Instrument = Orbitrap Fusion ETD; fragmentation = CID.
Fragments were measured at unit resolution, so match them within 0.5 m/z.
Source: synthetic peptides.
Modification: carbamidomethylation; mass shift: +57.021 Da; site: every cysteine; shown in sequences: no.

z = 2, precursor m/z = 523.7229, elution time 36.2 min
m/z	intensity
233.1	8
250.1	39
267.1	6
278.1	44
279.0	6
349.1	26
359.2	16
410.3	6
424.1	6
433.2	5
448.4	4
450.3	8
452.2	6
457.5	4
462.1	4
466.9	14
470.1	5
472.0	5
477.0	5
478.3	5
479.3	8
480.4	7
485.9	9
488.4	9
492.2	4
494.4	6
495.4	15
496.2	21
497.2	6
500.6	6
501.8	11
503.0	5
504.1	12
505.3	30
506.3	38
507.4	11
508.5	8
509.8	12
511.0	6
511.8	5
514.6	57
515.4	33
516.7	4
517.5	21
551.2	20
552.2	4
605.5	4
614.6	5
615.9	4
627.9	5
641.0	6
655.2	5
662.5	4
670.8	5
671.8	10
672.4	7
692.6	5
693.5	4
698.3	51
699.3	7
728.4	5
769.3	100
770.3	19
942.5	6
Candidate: NYAFTMHY (confidence 0.99)
Mods: none; Molecular formula: C49H63N11O13S; Calculated mass: 1045.4328 Da; Precursor error: -1.4 ppm; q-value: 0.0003; Neutral mass: 1045.431 Da; Specificity: one end was not made by the enzyme; Order taken from the database: H7-Y8
Fragment assignments: y_3+ = 450.3 | y_4+ = 551.2 | y_5+ = 698.3 | y_6+ = 769.3 | y_7++ = 466.9 | b_2+ = 278.1 | b_3+ = 349.1 | b_4+ = 496.2 | b_6+ = 728.4 | a_2+ = 250.1 | precursor-H2O++ = 514.6 | b_4+ 13C = 497.2 | y_4+ 13C = 552.2 | y_5+ 13C = 699.3 | y_6+ 13C = 770.3